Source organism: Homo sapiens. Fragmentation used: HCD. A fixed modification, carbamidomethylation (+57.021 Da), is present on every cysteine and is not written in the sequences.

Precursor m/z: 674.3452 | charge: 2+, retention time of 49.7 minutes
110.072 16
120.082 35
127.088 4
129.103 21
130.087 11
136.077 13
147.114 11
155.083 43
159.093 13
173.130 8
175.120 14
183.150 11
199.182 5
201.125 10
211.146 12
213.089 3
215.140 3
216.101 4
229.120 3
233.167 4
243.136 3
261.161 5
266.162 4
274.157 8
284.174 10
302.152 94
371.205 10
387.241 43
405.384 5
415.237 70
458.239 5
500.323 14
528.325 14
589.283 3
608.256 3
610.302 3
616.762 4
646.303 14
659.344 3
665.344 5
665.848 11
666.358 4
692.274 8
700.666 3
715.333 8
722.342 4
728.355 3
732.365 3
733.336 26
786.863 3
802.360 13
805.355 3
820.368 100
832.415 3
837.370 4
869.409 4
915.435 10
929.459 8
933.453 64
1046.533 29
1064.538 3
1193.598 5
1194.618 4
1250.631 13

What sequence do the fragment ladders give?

A precursor at m/z 674.3452 with charge 2+ means a neutral mass of 1346.676 Da.

y ions: C-terminus first, starting mass water plus a proton (19.018):
y1 147.114: +128.096 = K
y2 284.174: +137.060 = H
y3 371.205: +87.031 = S
y4 458.239: +87.034 = S
y5 589.283: +131.044 = M
y6 646.303: +57.020 = G
y7 733.336: +87.033 = S
y8 820.368: +87.032 = S
y9 933.453: +113.085 = L/I
y10 1046.533: +113.080 = L/I
y11 1193.598: +147.065 = F
y12 1250.631: +57.033 = G
What is left from the last y ion to MH+: 97.05 = P

Beginning at a proton (1.007), read the b ions from the N-terminus:
b2 155.083: +154.076 = a gap (could be G + P, in either order)
b3 302.152: +147.069 = F
b4 415.237: +113.085 = L/I
b5 528.325: +113.088 = L/I

PGFLISSGMSSHK is the matched peptide, and its calculated mass is 1346.665 Da. Note that the steps do not separate L from I.

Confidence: 99%
Peaks accounted for:
110.07	imm(H)
120.08	imm(F)
127.09	a2
129.10	y1-H2O
130.09	y1-NH3
147.11	y1
155.08	b2
173.13	internal IS-CO
201.13	internal IS
233.17	internal FL-CO
261.16	internal FL
266.16	y2-H2O
274.16	a3
284.17	y2
302.15	b3
371.21	y3
387.24	a4
415.24	b4
458.24	y4
500.32	a5
528.33	b5
589.28	y5
646.30	y6
665.34	parent-H2O 2+
733.34	y7
802.36	y8-H2O
820.37	y8
915.44	y9-H2O
933.45	y9
1046.53	y10
1193.60	y11
1250.63	y12